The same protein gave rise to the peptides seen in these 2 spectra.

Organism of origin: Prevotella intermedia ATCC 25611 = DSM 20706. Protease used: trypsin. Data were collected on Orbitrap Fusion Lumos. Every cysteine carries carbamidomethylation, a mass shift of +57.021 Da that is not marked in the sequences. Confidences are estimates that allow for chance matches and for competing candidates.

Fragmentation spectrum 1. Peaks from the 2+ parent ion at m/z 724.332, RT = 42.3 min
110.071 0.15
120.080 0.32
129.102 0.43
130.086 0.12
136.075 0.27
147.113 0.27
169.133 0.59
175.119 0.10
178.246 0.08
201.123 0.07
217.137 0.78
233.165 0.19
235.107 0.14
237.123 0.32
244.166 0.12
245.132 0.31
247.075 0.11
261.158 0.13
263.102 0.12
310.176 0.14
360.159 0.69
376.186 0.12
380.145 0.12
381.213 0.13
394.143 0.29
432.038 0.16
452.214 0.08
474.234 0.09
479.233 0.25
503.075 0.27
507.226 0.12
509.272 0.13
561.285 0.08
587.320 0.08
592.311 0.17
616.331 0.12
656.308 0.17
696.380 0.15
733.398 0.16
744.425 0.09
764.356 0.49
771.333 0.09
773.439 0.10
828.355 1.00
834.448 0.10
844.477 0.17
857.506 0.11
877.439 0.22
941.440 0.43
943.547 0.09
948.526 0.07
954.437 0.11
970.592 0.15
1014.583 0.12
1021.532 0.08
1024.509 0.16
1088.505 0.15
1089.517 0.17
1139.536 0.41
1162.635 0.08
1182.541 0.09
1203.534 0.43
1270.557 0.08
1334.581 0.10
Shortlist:
#1 IMDFIGDM[+15.9949]GAAYK, probability 0.99
Assignments:
* 120.080 = imm. F
* 129.102 = y1-H2O
* 130.086 = y1-NH3
* 136.075 = imm. Y
* 147.113 = y1
* 217.137 = a2
* 233.165 = int. FI-CO
* 235.107 = int. AY
* 245.132 = b2
* 247.075 = int. MD
* 261.158 = int. FI
* 263.102 = int. DF
* 310.176 = y2
* 360.159 = b3
* 376.186 = int. DFI
* 381.213 = y3
* 394.143 = int. MDF
* 479.233 = a4
* 507.226 = b4
* 509.272 = y5
* 592.311 = y6-CH4SO
* 656.308 = y6
* 764.356 = y8-CH4SO
* 771.333 = y7
* 828.355 = y8
* 877.439 = y9-CH4SO
* 941.440 = y9
* 1024.509 = y10-CH4SO
* 1088.505 = y10
* 1089.517 = y10 13C
* 1139.536 = y11-CH4SO
* 1203.534 = y11
* 1334.581 = y12

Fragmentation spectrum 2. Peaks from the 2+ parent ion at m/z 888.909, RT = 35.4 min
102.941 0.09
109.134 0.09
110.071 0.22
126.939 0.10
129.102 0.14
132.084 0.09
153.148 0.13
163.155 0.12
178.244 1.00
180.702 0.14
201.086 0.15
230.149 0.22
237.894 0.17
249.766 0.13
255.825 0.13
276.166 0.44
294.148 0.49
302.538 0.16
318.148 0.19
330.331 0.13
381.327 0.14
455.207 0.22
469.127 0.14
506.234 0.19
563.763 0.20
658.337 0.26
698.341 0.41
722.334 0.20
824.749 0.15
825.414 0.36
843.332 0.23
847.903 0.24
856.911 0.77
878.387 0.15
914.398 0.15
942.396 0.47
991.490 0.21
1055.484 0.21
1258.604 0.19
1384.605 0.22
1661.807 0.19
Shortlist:
#1 M[+15.9949]GLHDSADVIAEEVM[+15.9949]K, probability 0.99
Assignments:
* 110.071 = imm. H
* 129.102 = y1-H2O
* 230.149 = y2-CH4SO
* 294.148 = y2
* 318.148 = b3
* 455.207 = b4
* 506.234 = b5-CH4SO
* 563.763 = b11^2+
* 658.337 = y6-CH4SO
* 722.334 = y6
* 843.332 = b8
* 856.911 = prec-CH4SO^2+
* 914.398 = a9
* 942.396 = b9
* 991.490 = b10-CH4SO
* 1055.484 = b10
* 1384.605 = b13

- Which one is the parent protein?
  UDP-N-acetylglucosamine--N-acetylmuramyl-(pentapeptide) pyrophosphoryl-undecaprenol N-acetylglucosamine transferase (murG, A0A2D3L7Q5).

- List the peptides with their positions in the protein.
  IMDFIGDMGAAYK (251-263), MGLHDSADVIAEEVMK (349-364).

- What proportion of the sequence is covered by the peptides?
  covered=29; length=367 residues; coverage=8%